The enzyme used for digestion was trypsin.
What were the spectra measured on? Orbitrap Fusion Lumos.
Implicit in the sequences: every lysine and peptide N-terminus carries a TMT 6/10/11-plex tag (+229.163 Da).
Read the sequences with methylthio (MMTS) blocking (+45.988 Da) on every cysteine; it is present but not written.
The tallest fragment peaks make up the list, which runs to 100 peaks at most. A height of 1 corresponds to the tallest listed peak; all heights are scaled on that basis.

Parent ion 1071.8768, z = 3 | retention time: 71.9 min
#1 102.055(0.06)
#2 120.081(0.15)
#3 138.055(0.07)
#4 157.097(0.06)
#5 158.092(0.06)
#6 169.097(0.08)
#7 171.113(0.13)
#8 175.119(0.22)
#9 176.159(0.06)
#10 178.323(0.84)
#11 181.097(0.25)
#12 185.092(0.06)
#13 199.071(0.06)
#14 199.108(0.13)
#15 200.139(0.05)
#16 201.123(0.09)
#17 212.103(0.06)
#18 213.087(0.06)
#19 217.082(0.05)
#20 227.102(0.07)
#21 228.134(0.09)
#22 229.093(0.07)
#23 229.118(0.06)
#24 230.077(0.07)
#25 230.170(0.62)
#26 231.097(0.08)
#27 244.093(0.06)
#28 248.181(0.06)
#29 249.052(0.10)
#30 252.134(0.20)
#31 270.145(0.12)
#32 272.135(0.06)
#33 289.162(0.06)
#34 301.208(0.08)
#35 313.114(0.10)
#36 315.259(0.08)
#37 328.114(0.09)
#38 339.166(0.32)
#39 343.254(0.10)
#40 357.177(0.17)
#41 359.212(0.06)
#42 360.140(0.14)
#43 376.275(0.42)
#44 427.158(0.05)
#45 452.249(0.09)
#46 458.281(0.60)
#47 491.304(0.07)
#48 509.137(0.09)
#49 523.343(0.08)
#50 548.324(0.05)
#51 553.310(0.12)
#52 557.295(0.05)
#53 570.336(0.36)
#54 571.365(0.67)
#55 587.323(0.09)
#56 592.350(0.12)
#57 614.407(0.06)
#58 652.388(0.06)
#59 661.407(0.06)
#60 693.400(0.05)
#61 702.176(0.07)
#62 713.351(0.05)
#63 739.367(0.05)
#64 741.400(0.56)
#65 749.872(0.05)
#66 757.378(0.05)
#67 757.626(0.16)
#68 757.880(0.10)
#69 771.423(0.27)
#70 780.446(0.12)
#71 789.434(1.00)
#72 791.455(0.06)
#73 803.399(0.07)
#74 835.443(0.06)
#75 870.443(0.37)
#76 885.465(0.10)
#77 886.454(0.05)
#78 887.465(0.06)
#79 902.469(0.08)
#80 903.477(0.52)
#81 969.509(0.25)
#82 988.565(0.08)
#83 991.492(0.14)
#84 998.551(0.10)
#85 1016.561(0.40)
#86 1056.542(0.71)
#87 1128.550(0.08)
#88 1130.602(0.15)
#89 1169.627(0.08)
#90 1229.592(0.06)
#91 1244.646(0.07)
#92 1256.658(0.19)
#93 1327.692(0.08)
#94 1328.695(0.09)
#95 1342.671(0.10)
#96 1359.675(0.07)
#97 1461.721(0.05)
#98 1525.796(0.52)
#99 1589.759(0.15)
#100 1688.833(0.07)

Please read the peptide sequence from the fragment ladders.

The precursor appears at m/z 1071.8768 with charge 3+; its neutral mass is 3212.609 Da.

y series | from C-terminus | start H2O + H+ (19.018):
y1 175.119: +156.101 = R
y2 289.162: +114.043 = N
y? 570.336: +281.174 = an open gap
y? 741.400: +171.064 = a gap, perhaps G + N
y? 870.443: +129.043 = E
y? 969.509: +99.066 = V
y? 1056.542: +87.033 = S
y? 1169.627: +113.085 = L/I
y? 1256.658: +87.031 = S
y? 1327.692: +71.034 = A
y? 1525.796: +198.104 = a gap, perhaps P + T
From the end of the y ladder to the whole peptide (MH+): 1687.82 = an open gap

Starting from a proton (1.007), the b series reads from the N-terminus:
b1 343.254: +342.247 = L/I with the terminal +229.16
b2 458.281: +115.027 = D
b3 571.365: +113.084 = L/I
b? 789.434: +218.069 = a gap, perhaps A + M(+15.99), or M + S
b? 903.477: +114.043 = N
b? 1016.561: +113.084 = L/I
b? 1130.602: +114.041 = N
b? 1244.646: +114.044 = N
b? 1359.675: +115.029 = D
b? 1589.759: +230.084 = a gap, perhaps E + T
b? 1688.833: +99.074 = V

What the steps support is LDL{218.069}NLNND{230.084}V{198.104}ASLSVE{171.064}{281.174}NR; they leave the rest open. I and L are not distinguished.

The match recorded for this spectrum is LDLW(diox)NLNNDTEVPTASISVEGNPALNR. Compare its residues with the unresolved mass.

218.069 = W(diox) (calculated 218.069)
230.084 = TE (calculated 230.090)
198.104 = PT (calculated 198.100)
171.064 = GN (calculated 171.064)
281.174 = PAL (calculated 281.174)
Whole peptide: calculated 3212.615 Da, measured 3212.609.

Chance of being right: 0.90
Assignments:
m/z 102.06: imm(E)
m/z 158.09: y1-NH3
m/z 169.10: int(PA)
m/z 171.11: int(PT-CO)
m/z 175.12: y1
m/z 181.10: int(PT-H2O)
m/z 199.07: int(DT-H2O)
m/z 199.11: int(PT)
m/z 200.14: int(NL-CO)
m/z 201.12: int(SI)
m/z 212.10: int(NP)
m/z 213.09: int(TE-H2O)
m/z 217.08: int(DT)
m/z 228.13: int(NL)
m/z 229.09: int(NN)
m/z 229.12: int(DL)
m/z 230.08: int(ND)
m/z 230.17: cleaved tag
m/z 231.10: int(TE)
m/z 252.13: int(PTA-H2O)
m/z 270.15: int(PTA)
m/z 272.14: y2-NH3
m/z 289.16: y2
m/z 315.26: a1
m/z 343.25: b1
m/z 357.18: int(PTAS)
m/z 458.28: b2
m/z 553.31: y5-NH3
m/z 557.30: int(PTASIS)
m/z 570.34: y5
m/z 571.37: b3
m/z 741.40: y7
m/z 771.42: b4-H2O
m/z 789.43: b4
m/z 870.44: y8
m/z 885.47: b5-H2O
m/z 886.45: b5-NH3
m/z 903.48: b5
m/z 969.51: y9
m/z 988.57: a6
m/z 998.55: b6-H2O
m/z 1016.56: b6
m/z 1056.54: y10
m/z 1130.60: b7
m/z 1169.63: y11
m/z 1244.65: b8
m/z 1256.66: y12
m/z 1327.69: y13
m/z 1328.70: y13 iso1
m/z 1359.68: b9
m/z 1525.80: y15
m/z 1589.76: b11
m/z 1688.83: b12